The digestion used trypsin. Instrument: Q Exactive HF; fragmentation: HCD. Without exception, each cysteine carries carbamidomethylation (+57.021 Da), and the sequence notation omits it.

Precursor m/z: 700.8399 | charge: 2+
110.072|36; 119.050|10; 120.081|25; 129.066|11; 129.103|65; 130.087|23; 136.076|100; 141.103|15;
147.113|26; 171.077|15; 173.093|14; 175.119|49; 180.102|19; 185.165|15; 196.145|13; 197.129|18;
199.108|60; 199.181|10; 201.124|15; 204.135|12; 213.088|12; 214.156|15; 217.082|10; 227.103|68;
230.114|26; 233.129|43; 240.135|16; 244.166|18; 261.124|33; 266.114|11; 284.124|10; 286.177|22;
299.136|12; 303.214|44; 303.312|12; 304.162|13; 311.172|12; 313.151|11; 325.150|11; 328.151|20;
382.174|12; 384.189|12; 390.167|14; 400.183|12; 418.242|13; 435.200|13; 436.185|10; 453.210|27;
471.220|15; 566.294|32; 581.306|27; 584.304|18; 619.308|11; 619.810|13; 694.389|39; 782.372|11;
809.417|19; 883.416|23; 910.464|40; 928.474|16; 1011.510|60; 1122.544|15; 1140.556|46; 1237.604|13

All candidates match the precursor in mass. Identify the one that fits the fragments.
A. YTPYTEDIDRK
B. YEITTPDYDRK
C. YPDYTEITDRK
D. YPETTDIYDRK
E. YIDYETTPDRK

Best fit: D
Matched b and y ions per candidate: 5 for A, 6 for B, 7 for C, 13 for D and 5 for E.

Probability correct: 99%
Fragment annotation: y1-H2O (129.103), y1-NH3 (130.087), Imm-Y (136.076), y1 (147.113), a2 (233.129), b2 (261.124), y2 (303.214), internal-PET (328.151), b3 (390.167), y3 (418.242), internal-YDR (435.200), y4 (581.306), y10^2+ (619.308), y10^2+ isotope (619.810), y5 (694.389), y6 (809.417), y7 (910.464), y8 (1011.510), y9-H2O (1122.544), y9 (1140.556), y10 (1237.604)